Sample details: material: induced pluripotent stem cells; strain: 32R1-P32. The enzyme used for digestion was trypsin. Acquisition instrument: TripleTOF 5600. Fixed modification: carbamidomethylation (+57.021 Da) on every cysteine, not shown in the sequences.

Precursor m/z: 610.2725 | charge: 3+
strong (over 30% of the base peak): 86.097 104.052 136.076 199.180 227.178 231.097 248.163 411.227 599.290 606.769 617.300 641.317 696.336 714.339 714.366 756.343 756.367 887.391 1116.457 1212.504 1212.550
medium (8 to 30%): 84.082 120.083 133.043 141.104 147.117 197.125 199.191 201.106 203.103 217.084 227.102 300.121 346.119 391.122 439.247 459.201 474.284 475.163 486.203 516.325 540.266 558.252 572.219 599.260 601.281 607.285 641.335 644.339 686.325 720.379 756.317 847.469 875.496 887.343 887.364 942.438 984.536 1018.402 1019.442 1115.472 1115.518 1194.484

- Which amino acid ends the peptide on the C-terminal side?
  Residue: lysine (K).

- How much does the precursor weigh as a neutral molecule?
  1827.796 Da, from (m/z − 1.00728) × 3.

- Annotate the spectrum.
  imm K-17 84.082; imm L/I 86.097; imm M 104.052; imm C(cam) 133.043; imm Y 136.076; a2 199.180; internal TE-28 203.103; internal DT 217.084; b2 227.178; internal TE 231.097; y2 248.163; y3 411.227; b4-18 439.247; y4 540.266; y9(2+) 558.252; b5-18 599.290; y10(2+) 606.769; b5 617.300; y5 641.317; b6-18 696.336; b6 714.339; y6 756.343; y7 887.391; b8 942.438; y9 1115.472; y10 1212.550

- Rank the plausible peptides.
  LLTECPPMMDTEYTK, 99%

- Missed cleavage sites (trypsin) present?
  Zero.

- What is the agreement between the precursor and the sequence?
  Calculation gives m/z 610.2770, hence an error of -7.4 ppm.

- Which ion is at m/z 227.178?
  m/z 227.178 is identified as b2, representing the first 2 residues (LL), charge 1+.